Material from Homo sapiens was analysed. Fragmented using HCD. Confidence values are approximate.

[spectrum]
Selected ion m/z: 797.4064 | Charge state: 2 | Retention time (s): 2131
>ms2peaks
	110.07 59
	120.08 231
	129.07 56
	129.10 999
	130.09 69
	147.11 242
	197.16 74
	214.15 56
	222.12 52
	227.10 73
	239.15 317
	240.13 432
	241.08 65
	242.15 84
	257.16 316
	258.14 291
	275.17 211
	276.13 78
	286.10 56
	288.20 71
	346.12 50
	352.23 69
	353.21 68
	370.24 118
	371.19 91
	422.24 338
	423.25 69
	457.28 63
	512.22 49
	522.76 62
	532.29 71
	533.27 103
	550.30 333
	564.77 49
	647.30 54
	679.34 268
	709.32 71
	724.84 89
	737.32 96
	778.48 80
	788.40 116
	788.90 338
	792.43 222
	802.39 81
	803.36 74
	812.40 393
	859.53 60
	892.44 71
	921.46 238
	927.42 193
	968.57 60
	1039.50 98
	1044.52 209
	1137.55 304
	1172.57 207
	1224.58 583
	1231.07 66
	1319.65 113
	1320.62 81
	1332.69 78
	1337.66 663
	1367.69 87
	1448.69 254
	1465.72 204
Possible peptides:
1. KQLSSEELEQFQK (very strong)
PTMs: none | Formula: C69H112N18O25 | Precursor mass error: -4.0 ppm | Bonds covered: 11 of 12 | Protein match: Isoleucine--tRNA ligase, cytoplasmic (IARS1, P41252) | Organism: Homo sapiens | Precursor neutral mass: 1592.798 Da
Peak assignments: immonium F at 120.08, y1-H2O at 129.10, y1-NH3 at 130.09, y1 at 147.11, internal QL-CO at 214.15, b2-H2O at 239.15, b2-NH3 at 240.13, internal QL at 242.15, b2 at 257.16, y2-NH3 at 258.14, y2 at 275.17, internal QF at 276.13, b3-H2O at 352.23, b3-NH3 at 353.21, b3 at 370.24, internal LEQ at 371.19, y3 at 422.24, b4 at 457.28, b9²⁺ at 522.76, y4-H2O at 532.29, y4-NH3 at 533.27, y4 at 550.30, y5 at 679.34, y12-NH3²⁺ at 724.84, parent-H2O²⁺ at 788.40, parent-NH3²⁺ at 788.90, y6 at 792.43, b7 at 802.39, y7 at 921.46, b9 at 1044.52, y9 at 1137.55, b10 at 1172.57, y10 at 1224.58, b11 at 1319.65, y11-NH3 at 1320.62, y11 at 1337.66, y12-NH3 at 1448.69, y12 at 1465.72